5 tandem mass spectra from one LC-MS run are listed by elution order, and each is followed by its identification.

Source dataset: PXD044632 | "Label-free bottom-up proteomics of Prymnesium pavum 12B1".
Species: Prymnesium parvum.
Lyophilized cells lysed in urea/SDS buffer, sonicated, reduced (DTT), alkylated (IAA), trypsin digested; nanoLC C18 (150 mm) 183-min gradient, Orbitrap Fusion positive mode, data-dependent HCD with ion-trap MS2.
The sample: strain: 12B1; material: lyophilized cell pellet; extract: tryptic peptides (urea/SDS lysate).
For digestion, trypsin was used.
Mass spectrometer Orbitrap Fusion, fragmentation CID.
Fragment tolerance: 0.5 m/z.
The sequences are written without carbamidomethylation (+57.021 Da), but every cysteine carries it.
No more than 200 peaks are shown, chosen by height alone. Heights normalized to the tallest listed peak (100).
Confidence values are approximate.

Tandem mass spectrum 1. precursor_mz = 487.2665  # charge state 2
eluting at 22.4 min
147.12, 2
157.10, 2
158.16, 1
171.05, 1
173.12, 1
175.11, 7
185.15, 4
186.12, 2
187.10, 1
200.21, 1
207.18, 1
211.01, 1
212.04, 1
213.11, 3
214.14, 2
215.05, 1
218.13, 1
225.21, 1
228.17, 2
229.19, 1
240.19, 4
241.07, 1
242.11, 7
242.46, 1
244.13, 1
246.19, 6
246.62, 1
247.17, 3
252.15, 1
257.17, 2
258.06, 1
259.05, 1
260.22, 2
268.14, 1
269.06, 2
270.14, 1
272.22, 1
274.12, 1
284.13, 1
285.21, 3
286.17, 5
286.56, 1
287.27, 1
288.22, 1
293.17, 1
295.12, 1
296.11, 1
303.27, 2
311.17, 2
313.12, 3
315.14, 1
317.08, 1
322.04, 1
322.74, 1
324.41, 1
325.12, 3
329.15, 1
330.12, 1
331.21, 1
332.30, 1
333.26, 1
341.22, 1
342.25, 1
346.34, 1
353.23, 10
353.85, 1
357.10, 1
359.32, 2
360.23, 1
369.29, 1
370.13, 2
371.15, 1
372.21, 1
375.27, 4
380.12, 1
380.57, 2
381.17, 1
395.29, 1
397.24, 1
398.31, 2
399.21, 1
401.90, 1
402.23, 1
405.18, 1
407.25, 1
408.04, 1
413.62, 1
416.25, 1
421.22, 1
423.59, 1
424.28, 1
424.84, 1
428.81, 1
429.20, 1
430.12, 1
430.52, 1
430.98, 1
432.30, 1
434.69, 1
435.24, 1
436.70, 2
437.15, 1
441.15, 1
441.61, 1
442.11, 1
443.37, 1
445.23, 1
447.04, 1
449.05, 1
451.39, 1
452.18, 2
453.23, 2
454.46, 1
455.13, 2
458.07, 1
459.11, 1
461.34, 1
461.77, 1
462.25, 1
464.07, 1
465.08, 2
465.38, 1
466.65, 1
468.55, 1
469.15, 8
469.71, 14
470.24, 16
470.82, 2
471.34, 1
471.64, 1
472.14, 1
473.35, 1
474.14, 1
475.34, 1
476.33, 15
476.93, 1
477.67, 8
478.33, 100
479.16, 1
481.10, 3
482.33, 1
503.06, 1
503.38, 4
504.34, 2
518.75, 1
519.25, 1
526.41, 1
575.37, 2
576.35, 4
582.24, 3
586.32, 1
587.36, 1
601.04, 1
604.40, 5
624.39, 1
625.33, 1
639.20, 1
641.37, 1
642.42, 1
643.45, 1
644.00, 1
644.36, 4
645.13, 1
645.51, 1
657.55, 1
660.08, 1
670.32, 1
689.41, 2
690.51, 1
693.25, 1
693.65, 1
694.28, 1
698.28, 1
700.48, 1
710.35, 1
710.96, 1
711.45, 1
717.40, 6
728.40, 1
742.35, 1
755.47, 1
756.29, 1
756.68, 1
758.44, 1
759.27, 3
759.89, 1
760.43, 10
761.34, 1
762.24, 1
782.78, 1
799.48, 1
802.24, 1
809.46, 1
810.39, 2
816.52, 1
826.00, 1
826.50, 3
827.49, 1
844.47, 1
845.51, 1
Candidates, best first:
  QQLQTEVK | 99%
Modified residues: none
Molecular formula: C41H72N12O15
Theoretical neutral mass: 972.5240 Da
Mass error: -5.7 ppm
Order taken from the database: none
Peak annotations:
- 147.12: y(1)
- 240.19: b(2)-NH3
- 246.19: y(2)
- 353.23: b(3)-NH3
- 370.13: b(3)
- 371.15: b(3) M+1
- 375.27: y(3)
- 470.24: a(4)
- 476.33: y(4)
- 478.33: precursor-H2O++
- 582.24: b(5)-NH3
- 604.40: y(5)
- 717.40: y(6)
- 810.39: b(7)-NH3

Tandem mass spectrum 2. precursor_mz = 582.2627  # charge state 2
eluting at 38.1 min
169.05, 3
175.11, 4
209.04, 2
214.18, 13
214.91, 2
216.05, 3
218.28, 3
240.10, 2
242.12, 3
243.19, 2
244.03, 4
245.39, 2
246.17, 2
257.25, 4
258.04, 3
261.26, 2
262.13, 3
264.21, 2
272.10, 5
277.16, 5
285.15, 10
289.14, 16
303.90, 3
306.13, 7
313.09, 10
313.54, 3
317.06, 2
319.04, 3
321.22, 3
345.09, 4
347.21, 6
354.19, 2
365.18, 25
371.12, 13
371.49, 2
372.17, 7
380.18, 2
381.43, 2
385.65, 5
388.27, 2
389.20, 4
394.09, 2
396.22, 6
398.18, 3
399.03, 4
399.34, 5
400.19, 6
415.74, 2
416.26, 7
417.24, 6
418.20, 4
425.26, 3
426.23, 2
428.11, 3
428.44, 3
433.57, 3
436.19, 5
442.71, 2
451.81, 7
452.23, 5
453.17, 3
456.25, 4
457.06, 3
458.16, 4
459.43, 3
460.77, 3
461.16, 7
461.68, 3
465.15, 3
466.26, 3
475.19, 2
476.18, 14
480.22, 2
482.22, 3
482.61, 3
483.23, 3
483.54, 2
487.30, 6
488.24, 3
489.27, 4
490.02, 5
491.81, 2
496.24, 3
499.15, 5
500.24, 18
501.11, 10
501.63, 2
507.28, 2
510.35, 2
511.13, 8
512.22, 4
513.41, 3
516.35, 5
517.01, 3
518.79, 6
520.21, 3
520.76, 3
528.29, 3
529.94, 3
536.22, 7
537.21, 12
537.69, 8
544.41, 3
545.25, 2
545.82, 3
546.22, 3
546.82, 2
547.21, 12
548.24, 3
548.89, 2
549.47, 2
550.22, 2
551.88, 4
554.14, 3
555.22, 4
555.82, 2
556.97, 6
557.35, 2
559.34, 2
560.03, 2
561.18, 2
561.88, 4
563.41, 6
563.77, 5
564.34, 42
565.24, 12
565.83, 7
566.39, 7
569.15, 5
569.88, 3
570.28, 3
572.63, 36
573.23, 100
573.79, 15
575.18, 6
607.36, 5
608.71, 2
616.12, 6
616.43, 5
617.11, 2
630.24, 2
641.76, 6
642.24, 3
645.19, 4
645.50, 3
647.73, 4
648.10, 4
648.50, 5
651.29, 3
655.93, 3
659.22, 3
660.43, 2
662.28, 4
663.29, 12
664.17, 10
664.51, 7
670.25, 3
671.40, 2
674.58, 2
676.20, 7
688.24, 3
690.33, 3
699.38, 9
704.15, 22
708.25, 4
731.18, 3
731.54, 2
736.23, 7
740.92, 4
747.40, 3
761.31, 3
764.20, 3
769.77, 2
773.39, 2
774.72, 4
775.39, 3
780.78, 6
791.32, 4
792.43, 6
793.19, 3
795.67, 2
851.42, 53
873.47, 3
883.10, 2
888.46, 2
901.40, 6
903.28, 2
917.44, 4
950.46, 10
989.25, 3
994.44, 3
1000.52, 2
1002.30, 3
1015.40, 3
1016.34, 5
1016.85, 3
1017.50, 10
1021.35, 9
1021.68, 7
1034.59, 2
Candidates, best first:
  AAAVDEMEAEK | 99%
Modified residues: none
Molecular formula: C47H78N12O20S
Theoretical neutral mass: 1162.5176 Da
Mass error: -5.8 ppm
Order taken from the database: D5-E6, M7-E8
Peak annotations:
- 214.18: b(3)
- 285.15: a(4)
- 313.09: b(4)
- 347.21: y(3)
- 476.18: y(4) or y(8)++
- 573.23: precursor-H2O++
- 607.36: y(5)
- 851.42: y(7)
- 888.46: b(9)
- 950.46: y(8)
- 1017.50: b(10)
- 1021.35: y(9)

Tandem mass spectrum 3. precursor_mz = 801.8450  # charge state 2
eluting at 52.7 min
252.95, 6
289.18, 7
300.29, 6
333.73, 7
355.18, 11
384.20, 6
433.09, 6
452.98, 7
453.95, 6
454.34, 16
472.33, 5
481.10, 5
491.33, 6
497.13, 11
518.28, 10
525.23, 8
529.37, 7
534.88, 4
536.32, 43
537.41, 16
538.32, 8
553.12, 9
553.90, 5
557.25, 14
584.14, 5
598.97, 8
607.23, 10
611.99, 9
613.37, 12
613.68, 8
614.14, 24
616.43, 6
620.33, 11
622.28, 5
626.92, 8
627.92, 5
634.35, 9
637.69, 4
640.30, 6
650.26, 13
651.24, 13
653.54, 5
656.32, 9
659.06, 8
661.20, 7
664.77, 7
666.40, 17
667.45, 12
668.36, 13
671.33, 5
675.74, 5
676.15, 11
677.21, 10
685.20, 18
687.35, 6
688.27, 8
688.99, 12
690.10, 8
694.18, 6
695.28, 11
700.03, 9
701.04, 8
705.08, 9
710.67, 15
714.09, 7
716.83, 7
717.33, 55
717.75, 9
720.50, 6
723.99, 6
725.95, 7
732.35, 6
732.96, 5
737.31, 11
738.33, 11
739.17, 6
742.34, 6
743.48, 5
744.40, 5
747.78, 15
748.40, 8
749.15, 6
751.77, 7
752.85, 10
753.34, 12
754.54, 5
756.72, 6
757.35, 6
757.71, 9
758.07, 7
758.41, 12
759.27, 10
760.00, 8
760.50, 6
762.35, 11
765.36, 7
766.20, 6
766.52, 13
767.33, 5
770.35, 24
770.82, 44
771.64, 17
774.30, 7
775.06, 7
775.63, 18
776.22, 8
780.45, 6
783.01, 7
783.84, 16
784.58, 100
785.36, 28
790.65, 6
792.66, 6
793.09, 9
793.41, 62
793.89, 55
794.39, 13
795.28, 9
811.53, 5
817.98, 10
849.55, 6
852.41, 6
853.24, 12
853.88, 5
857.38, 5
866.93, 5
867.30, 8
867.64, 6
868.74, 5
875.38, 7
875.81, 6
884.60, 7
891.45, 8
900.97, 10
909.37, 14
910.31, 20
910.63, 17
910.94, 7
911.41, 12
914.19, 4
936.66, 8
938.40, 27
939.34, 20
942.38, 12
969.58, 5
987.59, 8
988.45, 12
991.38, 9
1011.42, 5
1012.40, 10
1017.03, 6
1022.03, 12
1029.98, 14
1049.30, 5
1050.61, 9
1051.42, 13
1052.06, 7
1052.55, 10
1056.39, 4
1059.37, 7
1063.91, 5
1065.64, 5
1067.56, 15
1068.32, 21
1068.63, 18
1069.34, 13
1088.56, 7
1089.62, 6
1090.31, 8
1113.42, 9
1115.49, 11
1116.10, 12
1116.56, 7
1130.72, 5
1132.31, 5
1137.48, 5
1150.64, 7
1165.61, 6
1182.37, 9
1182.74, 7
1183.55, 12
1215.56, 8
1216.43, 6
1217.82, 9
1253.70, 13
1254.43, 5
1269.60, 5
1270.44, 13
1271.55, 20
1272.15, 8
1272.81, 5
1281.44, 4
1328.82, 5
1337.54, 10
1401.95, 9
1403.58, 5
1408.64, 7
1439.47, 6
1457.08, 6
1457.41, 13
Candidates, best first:
  GIYSDGTGSDNPYEK | 90%
Modified residues: none
Molecular formula: C68H99N17O28
Theoretical neutral mass: 1601.6845 Da
Mass error: -5.7 ppm
Order taken from the database: G1-Y3, D5-T7, N11-K15
Peak annotations:
- 518.28: b(5)-H2O or y(4)-H2O
- 536.32: y(4) or b(5)
- 650.26: y(5)
- 748.40: y(6)-NH3
- 765.36: y(6)
- 793.09: precursor-H2O++
- 852.41: y(7)
- 909.37: y(8)
- 1067.56: y(10) or b(11)
- 1182.37: y(11)
- 1269.60: y(12)

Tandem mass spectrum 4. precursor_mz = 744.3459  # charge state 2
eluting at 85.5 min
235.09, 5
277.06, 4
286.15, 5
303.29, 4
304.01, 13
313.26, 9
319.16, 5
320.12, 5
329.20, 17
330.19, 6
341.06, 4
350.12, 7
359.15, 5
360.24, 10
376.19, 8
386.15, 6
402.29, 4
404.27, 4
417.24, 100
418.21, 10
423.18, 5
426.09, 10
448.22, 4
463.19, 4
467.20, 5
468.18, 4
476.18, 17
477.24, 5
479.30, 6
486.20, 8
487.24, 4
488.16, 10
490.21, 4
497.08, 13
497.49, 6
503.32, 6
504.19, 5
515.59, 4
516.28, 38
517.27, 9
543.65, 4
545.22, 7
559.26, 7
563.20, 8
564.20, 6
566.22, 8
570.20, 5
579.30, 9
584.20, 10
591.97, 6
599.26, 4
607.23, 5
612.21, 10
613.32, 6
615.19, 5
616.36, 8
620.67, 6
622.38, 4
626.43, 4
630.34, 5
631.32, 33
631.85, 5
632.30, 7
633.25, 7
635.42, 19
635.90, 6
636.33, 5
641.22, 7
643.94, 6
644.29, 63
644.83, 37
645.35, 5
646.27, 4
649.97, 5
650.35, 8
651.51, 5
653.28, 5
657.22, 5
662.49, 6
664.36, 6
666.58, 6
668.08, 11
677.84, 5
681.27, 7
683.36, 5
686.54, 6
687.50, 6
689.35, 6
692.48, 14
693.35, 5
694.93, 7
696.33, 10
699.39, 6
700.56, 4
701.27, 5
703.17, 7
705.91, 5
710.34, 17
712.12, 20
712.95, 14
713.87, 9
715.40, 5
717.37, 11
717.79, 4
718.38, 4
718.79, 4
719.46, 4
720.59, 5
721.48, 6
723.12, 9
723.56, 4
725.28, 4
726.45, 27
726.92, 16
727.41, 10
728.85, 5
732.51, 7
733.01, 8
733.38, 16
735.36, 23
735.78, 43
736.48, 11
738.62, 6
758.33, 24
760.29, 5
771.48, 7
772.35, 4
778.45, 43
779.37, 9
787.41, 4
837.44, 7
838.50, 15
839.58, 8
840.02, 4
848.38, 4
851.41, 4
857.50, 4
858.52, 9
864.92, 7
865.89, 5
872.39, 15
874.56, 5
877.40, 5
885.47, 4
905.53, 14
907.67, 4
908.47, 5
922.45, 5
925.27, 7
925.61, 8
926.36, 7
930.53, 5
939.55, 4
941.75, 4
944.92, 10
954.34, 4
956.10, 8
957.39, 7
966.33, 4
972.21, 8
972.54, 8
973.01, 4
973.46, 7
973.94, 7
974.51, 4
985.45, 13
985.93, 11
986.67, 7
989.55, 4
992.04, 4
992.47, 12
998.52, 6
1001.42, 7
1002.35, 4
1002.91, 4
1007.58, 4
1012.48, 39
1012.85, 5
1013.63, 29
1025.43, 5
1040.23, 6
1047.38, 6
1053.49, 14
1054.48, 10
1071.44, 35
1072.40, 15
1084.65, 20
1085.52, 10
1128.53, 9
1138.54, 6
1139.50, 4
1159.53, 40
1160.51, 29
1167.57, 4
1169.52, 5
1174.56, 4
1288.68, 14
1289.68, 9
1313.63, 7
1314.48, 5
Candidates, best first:
  SIQFSM[Oxidation]FDVGGQR | 99%
Modified residues: oxidation on M6
Molecular formula: C64H98N18O21S
Theoretical neutral mass: 1486.6875 Da
Mass error: -6.9 ppm
Order taken from the database: S1-I2
Peak annotations:
- 286.15: y(2)-NH3
- 303.29: y(2)
- 329.20: b(3)
- 360.24: y(3)
- 417.24: y(4)
- 418.21: y(4) M+1
- 448.22: a(4)
- 476.18: b(4)
- 477.24: b(4) M+1
- 516.28: y(5)
- 517.27: y(5) M+1
- 563.20: b(5)
- 631.32: y(6)
- 644.29: y(11)++
- 710.34: b(6)
- 735.78: precursor-H2O++
- 778.45: y(7)
- 779.37: y(7) M+1
- 857.50: b(7)
- 1012.48: y(9)
- 1053.49: b(9)-H2O
- 1071.44: b(9)
- 1072.40: b(9) M+1
- 1128.53: b(10)
- 1159.53: y(10)
- 1160.51: y(10) M+1
- 1167.57: b(11)-H2O
- 1313.63: b(12)
- 1314.48: b(12) M+1

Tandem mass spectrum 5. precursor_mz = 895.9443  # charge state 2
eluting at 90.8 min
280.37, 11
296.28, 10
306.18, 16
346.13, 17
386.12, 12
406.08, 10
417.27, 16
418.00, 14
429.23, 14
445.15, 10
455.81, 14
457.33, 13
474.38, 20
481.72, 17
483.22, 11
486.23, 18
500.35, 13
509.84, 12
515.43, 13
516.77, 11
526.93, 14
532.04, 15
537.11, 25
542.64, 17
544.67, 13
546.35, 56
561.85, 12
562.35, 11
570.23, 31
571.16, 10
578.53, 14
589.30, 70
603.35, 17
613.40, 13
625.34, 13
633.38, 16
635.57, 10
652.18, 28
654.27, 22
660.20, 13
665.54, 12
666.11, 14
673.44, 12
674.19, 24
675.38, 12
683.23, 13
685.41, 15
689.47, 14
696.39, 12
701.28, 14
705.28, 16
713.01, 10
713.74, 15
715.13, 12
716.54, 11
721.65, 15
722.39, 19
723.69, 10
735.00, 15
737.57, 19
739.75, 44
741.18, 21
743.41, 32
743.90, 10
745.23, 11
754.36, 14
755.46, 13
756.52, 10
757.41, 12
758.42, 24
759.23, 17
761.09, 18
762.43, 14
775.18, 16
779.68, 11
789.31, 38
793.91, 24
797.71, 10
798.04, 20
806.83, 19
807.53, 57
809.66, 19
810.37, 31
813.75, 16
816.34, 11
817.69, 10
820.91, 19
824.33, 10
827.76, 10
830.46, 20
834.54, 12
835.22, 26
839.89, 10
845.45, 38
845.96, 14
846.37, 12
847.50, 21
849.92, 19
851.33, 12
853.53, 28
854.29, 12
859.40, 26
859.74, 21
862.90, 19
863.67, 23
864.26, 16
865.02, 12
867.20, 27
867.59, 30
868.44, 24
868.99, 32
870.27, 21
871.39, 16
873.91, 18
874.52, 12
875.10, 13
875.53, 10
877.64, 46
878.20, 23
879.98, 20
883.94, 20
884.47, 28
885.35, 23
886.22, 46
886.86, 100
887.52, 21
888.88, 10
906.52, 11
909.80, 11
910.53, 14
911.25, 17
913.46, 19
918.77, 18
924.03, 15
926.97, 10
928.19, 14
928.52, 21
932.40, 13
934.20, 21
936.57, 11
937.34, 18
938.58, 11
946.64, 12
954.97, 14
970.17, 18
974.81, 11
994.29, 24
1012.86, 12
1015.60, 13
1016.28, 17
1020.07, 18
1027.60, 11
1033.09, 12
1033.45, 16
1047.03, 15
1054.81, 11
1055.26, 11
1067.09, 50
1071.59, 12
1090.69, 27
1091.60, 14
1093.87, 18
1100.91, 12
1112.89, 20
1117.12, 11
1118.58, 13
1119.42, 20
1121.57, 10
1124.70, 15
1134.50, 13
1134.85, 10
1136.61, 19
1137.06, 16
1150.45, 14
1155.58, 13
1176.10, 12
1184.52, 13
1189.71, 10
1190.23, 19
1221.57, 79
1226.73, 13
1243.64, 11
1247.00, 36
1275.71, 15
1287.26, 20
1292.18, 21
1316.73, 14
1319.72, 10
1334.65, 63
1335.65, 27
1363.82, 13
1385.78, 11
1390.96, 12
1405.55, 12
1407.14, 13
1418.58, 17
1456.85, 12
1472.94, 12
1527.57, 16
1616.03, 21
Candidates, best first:
  FPLVLSDSSSPDGSGGLR | 90%
Modified residues: none
Molecular formula: C77H123N21O28
Theoretical neutral mass: 1789.8846 Da
Mass error: -5.9 ppm
Order taken from the database: F1-V4, D7-S8, P11-D12, G13-R18
Peak annotations:
- 457.33: b(4)
- 546.35: y(6)
- 570.23: b(5)
- 571.16: b(5) M+1
- 758.42: y(8)
- 845.45: y(9)
- 859.40: b(8)
- 886.86: precursor-H2O++
- 928.52: b(9)-H2O
- 932.40: y(10)
- 1033.45: b(10)
- 1134.50: y(12)
- 1221.57: y(13)
- 1334.65: y(14)
- 1335.65: y(14) M+1